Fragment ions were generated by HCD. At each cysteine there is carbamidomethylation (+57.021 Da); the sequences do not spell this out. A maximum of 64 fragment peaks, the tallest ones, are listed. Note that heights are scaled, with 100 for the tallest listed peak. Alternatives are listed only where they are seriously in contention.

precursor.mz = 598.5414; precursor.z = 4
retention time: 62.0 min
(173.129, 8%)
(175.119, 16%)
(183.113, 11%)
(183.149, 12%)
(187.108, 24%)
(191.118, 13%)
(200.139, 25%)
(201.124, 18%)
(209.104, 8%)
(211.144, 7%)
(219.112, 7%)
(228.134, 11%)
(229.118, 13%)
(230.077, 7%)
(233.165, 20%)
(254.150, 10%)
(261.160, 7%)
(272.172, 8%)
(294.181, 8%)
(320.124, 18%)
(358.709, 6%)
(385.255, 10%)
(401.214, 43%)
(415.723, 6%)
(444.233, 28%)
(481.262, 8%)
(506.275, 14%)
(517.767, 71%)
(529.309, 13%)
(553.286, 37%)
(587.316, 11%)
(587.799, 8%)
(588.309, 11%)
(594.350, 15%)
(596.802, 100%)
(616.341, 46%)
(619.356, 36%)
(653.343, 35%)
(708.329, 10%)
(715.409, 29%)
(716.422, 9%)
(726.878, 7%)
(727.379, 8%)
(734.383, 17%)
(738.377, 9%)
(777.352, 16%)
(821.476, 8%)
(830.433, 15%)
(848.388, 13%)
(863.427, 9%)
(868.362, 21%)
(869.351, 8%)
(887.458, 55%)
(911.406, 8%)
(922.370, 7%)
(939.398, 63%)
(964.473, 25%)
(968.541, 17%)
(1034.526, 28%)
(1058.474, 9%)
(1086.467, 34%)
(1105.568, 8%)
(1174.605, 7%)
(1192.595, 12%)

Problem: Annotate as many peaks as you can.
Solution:
- y1, 175.119
- y3, 401.214
- y4, 529.309
- y5, 616.341
- y6, 715.409
- y7, 830.433
- y7 2+, 415.723
- y8, 887.458
- y8 2+, 444.233
- y9, 1034.526
- y9 2+, 517.767
- y10, 1105.568
- y10 2+, 553.286
- y11, 1192.595
- y11 2+, 596.802
- y12 2+, 653.343
- y13 2+, 726.878
- b2, 228.134
- b6, 708.329
- b7, 868.362
- b8, 939.398
- b9, 1086.467
- y11-H2O 2+, 587.799
- b8-NH3, 922.370
- a2, 200.139
- a8, 911.406
- a9, 1058.474
- int. LS-CO, 173.129
- int. LS-H2O, 183.113
- int. VS, 187.108
- int. AF-CO, 191.118
- int. LS, 201.124
- int. AF, 219.112
- int. FL-CO, 233.165
- int. FL, 261.160
- int. FGD, 320.124
- y13 2+ 13C, 727.379

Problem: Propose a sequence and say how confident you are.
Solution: NILHDDCAFLSAFGDVSKPER, 0.99

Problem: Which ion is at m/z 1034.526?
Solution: m/z: 1034.526 | Ion: y9 | Description: the last 9 residues (FGDVSKPER), charge 1+

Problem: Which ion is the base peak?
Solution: m/z 596.802 is y11 2+: the last 11 residues (SAFGDVSKPER), charge 2+.

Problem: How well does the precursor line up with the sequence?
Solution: The m/z should be 598.5404 in theory, so the error is +1.7 ppm.